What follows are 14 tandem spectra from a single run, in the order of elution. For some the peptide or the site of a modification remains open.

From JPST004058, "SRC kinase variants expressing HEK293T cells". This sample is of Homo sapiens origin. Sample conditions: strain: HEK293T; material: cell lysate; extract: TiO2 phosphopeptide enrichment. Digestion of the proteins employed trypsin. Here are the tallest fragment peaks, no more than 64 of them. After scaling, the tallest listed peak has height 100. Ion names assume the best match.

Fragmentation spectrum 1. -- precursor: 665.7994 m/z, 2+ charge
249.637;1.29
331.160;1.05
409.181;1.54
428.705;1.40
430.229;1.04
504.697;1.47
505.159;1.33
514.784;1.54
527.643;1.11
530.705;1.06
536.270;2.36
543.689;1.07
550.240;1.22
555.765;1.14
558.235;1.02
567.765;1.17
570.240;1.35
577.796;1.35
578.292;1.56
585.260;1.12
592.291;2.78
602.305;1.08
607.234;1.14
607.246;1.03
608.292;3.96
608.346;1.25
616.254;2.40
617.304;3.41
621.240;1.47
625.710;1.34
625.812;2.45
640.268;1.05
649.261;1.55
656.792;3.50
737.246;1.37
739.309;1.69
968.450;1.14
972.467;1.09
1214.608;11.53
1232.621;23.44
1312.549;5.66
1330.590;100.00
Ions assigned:
y6: 592.291
b3: 331.160
b6: 739.309
precursor-H2O^2: 656.792
precursor: 1330.590
Likeliest peptide: KDSS(ph)QLGTDATK
Posterior probability: 55%

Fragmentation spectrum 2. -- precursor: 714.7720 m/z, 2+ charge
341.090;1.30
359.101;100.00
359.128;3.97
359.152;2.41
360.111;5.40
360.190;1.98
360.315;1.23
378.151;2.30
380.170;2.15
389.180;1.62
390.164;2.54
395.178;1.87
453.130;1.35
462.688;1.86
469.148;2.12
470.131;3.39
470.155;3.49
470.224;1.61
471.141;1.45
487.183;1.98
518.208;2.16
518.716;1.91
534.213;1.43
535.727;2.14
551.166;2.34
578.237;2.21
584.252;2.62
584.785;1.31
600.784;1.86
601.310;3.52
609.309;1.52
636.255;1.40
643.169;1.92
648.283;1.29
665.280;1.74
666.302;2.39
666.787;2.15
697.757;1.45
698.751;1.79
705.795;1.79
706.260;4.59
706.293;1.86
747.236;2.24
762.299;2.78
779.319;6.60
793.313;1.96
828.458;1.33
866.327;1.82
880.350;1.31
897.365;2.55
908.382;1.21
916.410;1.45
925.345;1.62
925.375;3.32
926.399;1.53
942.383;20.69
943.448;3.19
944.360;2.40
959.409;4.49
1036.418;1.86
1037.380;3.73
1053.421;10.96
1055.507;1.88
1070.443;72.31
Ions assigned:
y2: 359.101
b7: 665.280
b8: 779.319
b8^2: 390.164
b9: 942.383
b10: 1070.443
b10^2: 535.727
b11^2: 584.252
y2-H2O: 341.090
y3-H2O: 469.148
y3-NH3: 470.131
y5-NH3: 747.236
b6-NH3: 534.213
b8-NH3: 762.299
b9-H2O^2: 462.688
b10-NH3: 1053.421
precursor-NH3^2: 706.260
internal-NHQ: 380.170
Likeliest peptide: GGGNHQNNYQPY(ph)
Posterior probability: 90%
Mass error: +2.7 ppm

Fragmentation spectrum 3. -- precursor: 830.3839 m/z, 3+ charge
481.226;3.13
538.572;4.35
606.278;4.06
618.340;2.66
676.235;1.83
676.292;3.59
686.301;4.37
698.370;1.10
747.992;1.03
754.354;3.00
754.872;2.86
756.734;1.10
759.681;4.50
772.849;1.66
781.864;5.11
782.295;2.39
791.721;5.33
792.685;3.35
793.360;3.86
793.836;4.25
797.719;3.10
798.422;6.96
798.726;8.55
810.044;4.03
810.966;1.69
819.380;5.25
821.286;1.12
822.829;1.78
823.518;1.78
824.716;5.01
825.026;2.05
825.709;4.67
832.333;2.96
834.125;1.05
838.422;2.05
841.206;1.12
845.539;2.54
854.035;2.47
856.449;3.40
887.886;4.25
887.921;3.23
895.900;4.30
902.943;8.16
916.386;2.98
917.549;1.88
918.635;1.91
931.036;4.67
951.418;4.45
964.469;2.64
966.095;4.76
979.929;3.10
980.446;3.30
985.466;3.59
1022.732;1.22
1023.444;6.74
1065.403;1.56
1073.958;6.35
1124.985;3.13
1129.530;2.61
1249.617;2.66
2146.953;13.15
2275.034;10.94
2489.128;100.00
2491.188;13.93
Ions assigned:
y14^2: 793.360
y17^2: 951.418
y18^2: 979.929
y19^2: 1023.444
y20: 2146.953
y20^2: 1073.958
y21: 2275.034
y22^3: 792.685
y10-NH3: 1065.403
y12-H3PO4: 1249.617
precursor-H3PO4^3: 797.719
precursor-NH3^3: 824.716
precursor: 2489.128
Likeliest peptide: LTQTSGQSTHTHKEPAS(ph)GDEGIK
Posterior probability: 80%

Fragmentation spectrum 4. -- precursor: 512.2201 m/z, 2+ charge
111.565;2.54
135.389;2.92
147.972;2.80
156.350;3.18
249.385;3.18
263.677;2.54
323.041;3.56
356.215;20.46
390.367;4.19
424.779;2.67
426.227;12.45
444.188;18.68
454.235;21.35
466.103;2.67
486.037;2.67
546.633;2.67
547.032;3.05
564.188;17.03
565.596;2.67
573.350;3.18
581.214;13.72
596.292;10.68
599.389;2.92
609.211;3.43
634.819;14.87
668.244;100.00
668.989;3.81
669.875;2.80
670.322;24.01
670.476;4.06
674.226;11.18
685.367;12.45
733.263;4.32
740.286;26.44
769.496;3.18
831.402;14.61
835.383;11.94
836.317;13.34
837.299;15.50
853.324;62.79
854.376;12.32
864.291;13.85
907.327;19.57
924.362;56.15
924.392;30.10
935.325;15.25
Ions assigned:
y3: 581.214
y4: 668.244
y6: 853.324
y7: 924.362
y3-NH3: 564.188
y7-NH3: 907.327
Likeliest peptide: VANASYY(ph)R
Posterior probability: 50%
Competing matches: VANASY(ph)YR - 45%

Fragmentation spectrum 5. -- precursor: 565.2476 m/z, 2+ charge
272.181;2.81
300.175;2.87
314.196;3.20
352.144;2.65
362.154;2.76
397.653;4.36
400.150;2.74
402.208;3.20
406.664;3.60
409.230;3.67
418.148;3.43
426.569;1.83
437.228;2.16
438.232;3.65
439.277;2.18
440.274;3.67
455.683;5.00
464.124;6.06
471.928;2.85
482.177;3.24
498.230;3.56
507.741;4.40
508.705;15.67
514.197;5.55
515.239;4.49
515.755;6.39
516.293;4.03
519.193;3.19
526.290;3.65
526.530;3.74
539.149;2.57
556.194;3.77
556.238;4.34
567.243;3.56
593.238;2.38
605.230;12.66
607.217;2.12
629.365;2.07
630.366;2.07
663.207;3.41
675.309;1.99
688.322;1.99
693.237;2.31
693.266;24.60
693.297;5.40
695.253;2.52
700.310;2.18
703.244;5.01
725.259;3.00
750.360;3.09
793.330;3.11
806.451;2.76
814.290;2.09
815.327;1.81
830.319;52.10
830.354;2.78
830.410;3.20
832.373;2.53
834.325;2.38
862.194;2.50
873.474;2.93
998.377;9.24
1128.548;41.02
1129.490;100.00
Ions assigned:
y2: 418.148
y3: 519.193
y5: 693.266
y6: 830.319
y7^2: 508.705
b2: 300.175
b3: 437.228
y6-H2O^2: 406.664
y7-H2O: 998.377
a2: 272.181
a3: 409.230
precursor-H2O^2: 556.238
precursor: 1129.490
Likeliest peptide: IWHSSTY(ph)R
Posterior probability: 99%
Mass error: +4.7 ppm

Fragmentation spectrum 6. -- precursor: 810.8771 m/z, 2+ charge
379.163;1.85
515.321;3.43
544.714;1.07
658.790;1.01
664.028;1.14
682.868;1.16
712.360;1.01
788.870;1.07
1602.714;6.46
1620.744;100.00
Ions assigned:
y5: 515.321
b3: 379.163
b10^2: 658.790
b8-H2O^2: 544.714
precursor: 1620.744
Likeliest peptide: NYTAY(ph)RQEPIASK
Posterior probability: 80%
Competing matches: NY(ph)TAYRQEPIASK - 10%

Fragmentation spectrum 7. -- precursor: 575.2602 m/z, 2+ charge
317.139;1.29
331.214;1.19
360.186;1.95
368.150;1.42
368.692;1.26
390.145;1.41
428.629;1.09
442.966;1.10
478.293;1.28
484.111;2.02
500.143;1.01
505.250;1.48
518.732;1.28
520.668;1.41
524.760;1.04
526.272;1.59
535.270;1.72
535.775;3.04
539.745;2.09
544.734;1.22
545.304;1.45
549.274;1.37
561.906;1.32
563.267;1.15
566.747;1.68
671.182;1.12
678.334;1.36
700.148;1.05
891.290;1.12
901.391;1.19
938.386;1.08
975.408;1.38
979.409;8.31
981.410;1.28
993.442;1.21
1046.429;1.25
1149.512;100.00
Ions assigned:
y3: 478.293
y5^2: 368.692
y6: 979.409
y7^2: 539.745
b7: 975.408
y5-NH3^2: 360.186
precursor-H3PO4^2: 526.272
precursor-NH3^2: 566.747
precursor: 1149.512
Likeliest peptide: AVY(ph)EEFRR
Posterior probability: 90%
Mass error: +3.7 ppm

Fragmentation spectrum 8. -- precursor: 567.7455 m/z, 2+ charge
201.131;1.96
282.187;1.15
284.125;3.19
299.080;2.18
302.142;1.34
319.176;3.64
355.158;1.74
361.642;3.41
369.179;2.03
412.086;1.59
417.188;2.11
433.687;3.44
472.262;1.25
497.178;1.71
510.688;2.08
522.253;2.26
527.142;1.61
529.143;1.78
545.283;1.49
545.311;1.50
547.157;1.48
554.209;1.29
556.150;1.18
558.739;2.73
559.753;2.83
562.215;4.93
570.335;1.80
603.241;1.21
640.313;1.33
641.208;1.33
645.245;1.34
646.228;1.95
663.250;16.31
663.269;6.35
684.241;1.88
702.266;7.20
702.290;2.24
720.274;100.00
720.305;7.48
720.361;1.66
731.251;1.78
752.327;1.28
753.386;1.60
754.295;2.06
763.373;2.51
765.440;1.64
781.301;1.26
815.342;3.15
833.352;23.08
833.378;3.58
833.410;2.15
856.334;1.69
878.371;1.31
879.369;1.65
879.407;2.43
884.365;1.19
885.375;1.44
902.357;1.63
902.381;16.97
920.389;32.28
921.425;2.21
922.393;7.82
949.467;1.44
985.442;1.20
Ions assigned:
y3: 319.176
y5: 663.250
y6: 720.274
y7: 833.352
y7^2: 417.188
y8: 920.389
y3-NH3: 302.142
y5-H2O: 645.245
y5-NH3: 646.228
y6-H2O: 702.266
y7-H2O: 815.342
y8-H2O: 902.381
b3-H2O: 284.125
precursor-H2O^2: 558.739
Likeliest peptide: DVSLGTY(ph)GSR
Posterior probability: 99%
Mass error: +0.9 ppm

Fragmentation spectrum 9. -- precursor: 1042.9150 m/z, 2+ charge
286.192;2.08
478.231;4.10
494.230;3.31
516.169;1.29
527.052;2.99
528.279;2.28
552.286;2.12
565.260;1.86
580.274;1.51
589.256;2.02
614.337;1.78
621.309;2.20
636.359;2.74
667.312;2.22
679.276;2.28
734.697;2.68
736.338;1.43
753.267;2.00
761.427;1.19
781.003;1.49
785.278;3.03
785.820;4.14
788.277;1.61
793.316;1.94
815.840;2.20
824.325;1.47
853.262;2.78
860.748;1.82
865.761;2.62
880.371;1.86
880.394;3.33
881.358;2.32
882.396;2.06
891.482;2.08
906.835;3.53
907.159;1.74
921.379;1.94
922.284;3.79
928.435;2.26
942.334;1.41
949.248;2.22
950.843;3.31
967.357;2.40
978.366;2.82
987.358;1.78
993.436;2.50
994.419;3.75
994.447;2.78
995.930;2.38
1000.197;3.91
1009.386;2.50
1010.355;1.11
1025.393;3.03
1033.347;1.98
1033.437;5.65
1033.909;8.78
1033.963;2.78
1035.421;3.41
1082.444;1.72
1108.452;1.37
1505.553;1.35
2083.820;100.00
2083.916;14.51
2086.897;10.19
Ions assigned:
y4: 478.231
y5: 565.260
y8: 824.325
y9: 881.358
y15: 1505.553
y15^2: 753.267
y18^2: 950.843
b5: 580.274
b6: 667.312
b9: 978.366
y16-H3PO4^2: 785.820
y18-NH3^2: 942.334
b7-H2O: 736.338
b9-H3PO4: 880.394
a5: 552.286
precursor-H2O^2: 1033.909
Likeliest peptide: LATMYSSGS(ph)PEGGSDSSESR
Posterior probability: 65%
Competing matches: LATMYSS(ph)GSPEGGSDSSESR - 25%

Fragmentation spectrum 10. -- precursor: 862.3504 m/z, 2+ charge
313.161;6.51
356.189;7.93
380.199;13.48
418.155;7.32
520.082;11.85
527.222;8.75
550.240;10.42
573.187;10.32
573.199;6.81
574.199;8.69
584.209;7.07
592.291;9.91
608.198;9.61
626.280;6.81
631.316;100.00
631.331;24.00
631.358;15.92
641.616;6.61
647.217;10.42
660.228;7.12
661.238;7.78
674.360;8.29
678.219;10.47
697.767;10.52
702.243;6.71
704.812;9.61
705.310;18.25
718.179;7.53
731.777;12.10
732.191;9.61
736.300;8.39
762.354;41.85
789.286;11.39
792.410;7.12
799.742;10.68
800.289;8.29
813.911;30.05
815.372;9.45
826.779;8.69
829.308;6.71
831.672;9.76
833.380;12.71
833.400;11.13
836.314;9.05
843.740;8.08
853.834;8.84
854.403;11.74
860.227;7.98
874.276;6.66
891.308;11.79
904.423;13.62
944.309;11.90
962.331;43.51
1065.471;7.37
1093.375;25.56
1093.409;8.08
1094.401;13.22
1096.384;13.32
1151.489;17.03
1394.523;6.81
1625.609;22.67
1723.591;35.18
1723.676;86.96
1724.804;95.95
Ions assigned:
y6: 631.316
y7: 762.354
y8: 833.400
y9: 904.423
y11: 1151.489
y12: 1394.523
y12^2: 697.767
b4: 573.199
b5: 660.228
b7: 891.308
b8: 962.331
b9: 1093.375
y8-H2O: 815.372
b8-H2O: 944.309
precursor-NH3^2: 853.834
precursor: 1723.676
Likeliest peptide: DTLY(ph)SC(cam)AAMPNSASR
Posterior probability: 99%
Mass error: +6.9 ppm

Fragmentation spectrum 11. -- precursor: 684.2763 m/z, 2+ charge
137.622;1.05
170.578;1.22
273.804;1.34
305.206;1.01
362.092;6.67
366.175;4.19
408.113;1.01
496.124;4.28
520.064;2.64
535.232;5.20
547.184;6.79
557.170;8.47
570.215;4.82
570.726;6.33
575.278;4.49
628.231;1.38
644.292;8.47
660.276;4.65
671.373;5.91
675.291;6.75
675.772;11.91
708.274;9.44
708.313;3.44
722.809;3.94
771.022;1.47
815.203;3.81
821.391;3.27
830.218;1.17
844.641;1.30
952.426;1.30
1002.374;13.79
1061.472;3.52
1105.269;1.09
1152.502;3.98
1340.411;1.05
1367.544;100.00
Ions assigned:
y3: 547.184
y4: 660.276
y6: 1002.374
y7^2: 570.215
b3: 366.175
b5: 708.274
precursor-NH3^2: 675.772
precursor: 1367.544
internal-DHY(ph): 496.124
Likeliest peptide: IDHY(ph)VLEY(ph)R
Posterior probability: 99%
Mass error: +1.5 ppm

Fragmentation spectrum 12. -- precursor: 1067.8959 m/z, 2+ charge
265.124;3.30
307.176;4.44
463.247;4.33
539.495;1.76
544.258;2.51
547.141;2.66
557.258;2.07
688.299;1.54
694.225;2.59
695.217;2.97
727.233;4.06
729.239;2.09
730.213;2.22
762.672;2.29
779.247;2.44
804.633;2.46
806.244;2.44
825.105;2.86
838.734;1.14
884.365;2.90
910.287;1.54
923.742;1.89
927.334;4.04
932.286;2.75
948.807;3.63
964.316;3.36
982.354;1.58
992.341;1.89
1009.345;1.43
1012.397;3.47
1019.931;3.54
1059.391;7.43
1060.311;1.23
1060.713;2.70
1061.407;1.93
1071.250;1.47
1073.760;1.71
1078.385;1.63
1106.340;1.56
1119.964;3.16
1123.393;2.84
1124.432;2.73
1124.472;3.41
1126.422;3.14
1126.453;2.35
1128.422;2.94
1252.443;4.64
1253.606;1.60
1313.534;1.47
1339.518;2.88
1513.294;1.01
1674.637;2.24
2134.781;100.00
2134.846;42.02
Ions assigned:
y8: 1012.397
y9: 1126.422
b2: 265.124
b5: 694.225
b7: 910.287
b8: 1009.345
b9: 1123.393
b10: 1252.443
y15-NH3^2: 927.334
precursor-NH3^2: 1059.391
precursor: 2134.781
Likeliest peptide: TYADY(ph)ESVNEC(cam)MEGVC(cam)K
Posterior probability: 75%
Competing matches: TY(ph)ADYESVNEC(cam)MEGVC(cam)K - 15%

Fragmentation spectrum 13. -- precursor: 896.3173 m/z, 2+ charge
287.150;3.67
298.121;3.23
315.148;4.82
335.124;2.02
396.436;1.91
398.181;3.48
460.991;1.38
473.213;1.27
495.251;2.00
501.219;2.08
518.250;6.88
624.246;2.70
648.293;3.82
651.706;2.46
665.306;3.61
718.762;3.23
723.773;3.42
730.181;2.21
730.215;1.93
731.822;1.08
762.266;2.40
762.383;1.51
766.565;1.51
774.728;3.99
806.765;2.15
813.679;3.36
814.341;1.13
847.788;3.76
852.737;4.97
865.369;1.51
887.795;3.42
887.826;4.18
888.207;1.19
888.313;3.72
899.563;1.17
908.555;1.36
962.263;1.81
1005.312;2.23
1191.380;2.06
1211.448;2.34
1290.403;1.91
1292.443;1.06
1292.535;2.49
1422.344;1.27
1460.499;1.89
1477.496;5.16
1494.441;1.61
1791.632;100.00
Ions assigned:
y11: 1477.496
b2: 315.148
b4: 501.219
b2-NH3: 298.121
a2: 287.150
a4: 473.213
precursor-NH3^2: 887.795
precursor: 1791.632
Likeliest peptide: WQGET(ph)WY(ph)YGPC(cam)GK
Posterior probability: 25%
Competing matches: WQGETWY(ph)Y(ph)GPC(cam)GK - 20%; WQGET(ph)WYY(ph)GPC(cam)GK - 15%

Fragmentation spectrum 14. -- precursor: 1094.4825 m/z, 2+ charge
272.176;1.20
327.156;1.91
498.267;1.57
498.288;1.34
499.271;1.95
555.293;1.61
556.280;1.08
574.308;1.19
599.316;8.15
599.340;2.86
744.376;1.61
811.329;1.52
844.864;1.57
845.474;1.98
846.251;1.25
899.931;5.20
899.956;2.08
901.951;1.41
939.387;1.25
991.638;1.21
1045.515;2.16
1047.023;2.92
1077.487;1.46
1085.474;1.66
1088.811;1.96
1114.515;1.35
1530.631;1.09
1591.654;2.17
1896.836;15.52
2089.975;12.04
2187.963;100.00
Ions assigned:
y2: 272.176
y4: 498.267
y5: 599.316
y17: 1896.836
y17-H3PO4^2: 899.931
b5-H2O: 555.293
b5-NH3: 556.280
precursor-H3PO4^2: 1045.515
precursor-H2O^2: 1085.474
precursor: 2187.963
Likeliest peptide: YQPLASTAS(ph)DNDFVTPEPR
Posterior probability: 30%
Competing matches: YQPLAS(ph)TASDNDFVTPEPR - 15%; YQPLAST(ph)ASDNDFVTPEPR - 15%